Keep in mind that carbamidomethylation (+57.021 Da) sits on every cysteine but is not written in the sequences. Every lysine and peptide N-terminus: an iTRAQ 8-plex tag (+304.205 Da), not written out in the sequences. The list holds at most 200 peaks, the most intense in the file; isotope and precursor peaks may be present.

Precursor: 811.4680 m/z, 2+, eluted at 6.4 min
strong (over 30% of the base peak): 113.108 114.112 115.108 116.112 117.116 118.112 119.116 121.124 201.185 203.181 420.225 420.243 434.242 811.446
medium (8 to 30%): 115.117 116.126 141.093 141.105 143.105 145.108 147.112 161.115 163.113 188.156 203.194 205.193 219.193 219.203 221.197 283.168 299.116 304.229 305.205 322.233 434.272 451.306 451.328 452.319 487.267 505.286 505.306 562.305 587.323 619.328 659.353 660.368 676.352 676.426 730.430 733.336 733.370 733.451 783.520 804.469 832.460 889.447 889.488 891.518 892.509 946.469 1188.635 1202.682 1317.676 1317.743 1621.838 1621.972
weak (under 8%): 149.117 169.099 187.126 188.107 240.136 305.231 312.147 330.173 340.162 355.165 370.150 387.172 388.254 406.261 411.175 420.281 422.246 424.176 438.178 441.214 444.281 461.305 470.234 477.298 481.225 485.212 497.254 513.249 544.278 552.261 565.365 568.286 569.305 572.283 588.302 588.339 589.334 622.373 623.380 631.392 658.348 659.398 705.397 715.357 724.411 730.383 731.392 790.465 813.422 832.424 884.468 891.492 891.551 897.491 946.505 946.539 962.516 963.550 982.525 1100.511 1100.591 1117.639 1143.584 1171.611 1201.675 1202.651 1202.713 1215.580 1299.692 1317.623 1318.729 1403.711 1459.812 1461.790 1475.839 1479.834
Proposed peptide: EAGGGGVGGPGAK
How sure: 90%
PTMs: only the fixed ones
Calculated mass: 1620.9045 Da
Error: +10.4 ppm
Bonds covered: 10 of 12
Source protein: SERPINE1 mRNA-binding protein 1 (Serbp1, Q6AXS5)
Observed mass: 1620.921 Da
Assignments:
m/z 114.11: reporter ion
m/z 117.12: reporter ion
m/z 116.11: reporter ion
m/z 118.11: reporter ion
m/z 119.12: reporter ion
m/z 113.11: reporter ion
m/z 115.11: reporter ion
m/z 562.31: b3
m/z 115.12: reporter ion
m/z 733.37: b6
m/z 505.29: b2
m/z 946.47: b9
m/z 1188.64: y12
m/z 451.31: y1
m/z 889.45: b8
m/z 619.33: b4
m/z 676.43: y4
m/z 676.35: b5
m/z 733.45: y5
m/z 790.47: y6
m/z 832.42: b7
m/z 477.30: a2
m/z 658.35: b5-H2O
m/z 406.26: a1
m/z 715.36: b6-H2O
m/z 659.40: y4-NH3
m/z 1117.64: y11
m/z 1171.61: b12
m/z 946.54: y8
m/z 1100.59: y11-NH3

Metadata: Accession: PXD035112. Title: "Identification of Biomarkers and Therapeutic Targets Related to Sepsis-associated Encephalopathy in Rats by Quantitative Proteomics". Species sampled: Rattus norvegicus. The peptides come from proteins digested with trypsin. Mass spectrometer used: TripleTOF 5600.